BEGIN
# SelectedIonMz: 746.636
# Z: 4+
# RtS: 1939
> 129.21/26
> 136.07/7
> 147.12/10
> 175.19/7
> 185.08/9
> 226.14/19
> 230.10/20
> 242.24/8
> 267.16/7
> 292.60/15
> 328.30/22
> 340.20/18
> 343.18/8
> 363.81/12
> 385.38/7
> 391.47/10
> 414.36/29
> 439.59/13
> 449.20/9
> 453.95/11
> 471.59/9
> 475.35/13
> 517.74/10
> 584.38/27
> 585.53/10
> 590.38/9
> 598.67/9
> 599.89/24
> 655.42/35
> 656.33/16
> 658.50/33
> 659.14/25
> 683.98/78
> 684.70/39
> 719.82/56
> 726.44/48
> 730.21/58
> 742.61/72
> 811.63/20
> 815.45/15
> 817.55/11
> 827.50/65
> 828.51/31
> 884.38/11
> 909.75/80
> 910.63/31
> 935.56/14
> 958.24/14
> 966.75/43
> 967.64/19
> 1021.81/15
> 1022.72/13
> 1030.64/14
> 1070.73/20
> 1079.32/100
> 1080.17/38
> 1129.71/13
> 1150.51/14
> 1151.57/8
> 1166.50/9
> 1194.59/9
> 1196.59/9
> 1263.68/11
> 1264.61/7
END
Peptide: REVAQAATPQNPVNQGKETFVQDSQLK
Probability: 99%
Lower-ranked matches: -
Modified residues: none
Elemental formula: C127H207N39O44
Monoisotopic mass: 2982.5159 Da
Share of listed intensity explained: 55%
Bond coverage: 15 of 26
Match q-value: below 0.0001
Taxon: Mus musculus
Measured neutral mass: 2982.515 Da
Explained peaks: 147.12 -> y1 +K, 475.35 -> y4 +SQL, 590.38 -> y5 +D, 817.55 -> y7 +VQ, 1194.59 -> y10 +ETF, 811.63 -> y14^2, 909.75 -> y16^2 +PV, 966.75 -> y17^2 +N, 1030.64 -> y18^2 +Q, 1079.32 -> y19^2 +P, 719.82 -> y19^3, 1129.71 -> y20^2 +T, 385.38 -> b3 +REV, 584.38 -> b5 +AQ, 655.42 -> b6 +A, 328.30 -> b6^2, 726.44 -> b7 +A, 363.81 -> b7^2, 827.50 -> b8 +T, 414.36 -> b8^2, 1166.50 -> b11 +PQN, 1263.68 -> b12 +P, 242.24 -> y2-H2O, 1021.81 -> y18-H2O^2, 730.21 -> b14-H2O^2, 129.21 -> a1 or y1-H2O, 585.53 -> b5 iso1, 656.33 -> b6 iso1, 828.51 -> b8 iso1

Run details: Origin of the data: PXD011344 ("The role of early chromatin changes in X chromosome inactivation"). The sample was prepared from Mus musculus. Sample details: strain: TX1072 female embryonic stem cell line or derived clone; material: embryonic stem cell nuclear extract; extract: anti-FLAG immunoprecipitation, on-bead digest. The proteins underwent trypsin digestion. Spectra were recorded on Orbitrap Fusion using HCD fragmentation. Expect fragment mass errors of up to 0.5 m/z.